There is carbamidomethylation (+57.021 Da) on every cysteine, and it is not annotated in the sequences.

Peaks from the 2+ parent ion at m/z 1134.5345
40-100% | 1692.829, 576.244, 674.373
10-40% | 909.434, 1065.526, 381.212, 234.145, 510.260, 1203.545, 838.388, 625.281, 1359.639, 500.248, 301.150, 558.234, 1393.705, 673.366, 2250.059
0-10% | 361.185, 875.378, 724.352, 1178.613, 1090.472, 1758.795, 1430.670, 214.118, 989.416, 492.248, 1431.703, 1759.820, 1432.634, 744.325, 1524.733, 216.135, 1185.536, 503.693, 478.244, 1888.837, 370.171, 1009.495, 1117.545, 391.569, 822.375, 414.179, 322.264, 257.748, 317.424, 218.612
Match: KGDSGMPAMNTIGVANVDEFSK
Match probability: 99%
Molecular formula: C95H154N26O34S2 | Monoisotopic mass: 2267.0562 Da | Precursor mass error: -0.8 ppm | Share of listed intensity explained: 79% | Organism: Nitrososphaera viennensis | Residues whose order the peaks leave open: K1-D3, S4-M6, P7-A8, G13-V14, S21-K22
Assignments:
1692.829	y16
576.244	b6
909.434	y8
1065.526	y10
381.212	y3
234.145	y2
510.260	y4
1203.545	b12
838.388	y7
625.281	y5
1359.639	b14
301.150	b3
558.234	b6-H2O
1393.705	y13
875.378	b9
724.352	y6
1178.613	y11
1090.472	b11
1758.795	b18
1430.670	b15
214.118	internal-NV
989.416	b10
492.248	y4-H2O
744.325	b8
1524.733	y14
216.135	y2-H2O
1185.536	b12-H2O
370.171	b4-H2O
414.179	internal-PAMN

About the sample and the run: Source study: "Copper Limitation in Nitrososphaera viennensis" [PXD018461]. Sample: Nitrososphaera viennensis EN76. Sample details: strain: EN76; material: cells; treatment: copper limitation (TETA chelator); time: 13 days; extract: TRIzol protein extract. Digestion was done with trypsin. Measurements were performed with Q Exactive Plus as the instrument. Fragments with a clear isotope pattern were recalculated as singly charged ions.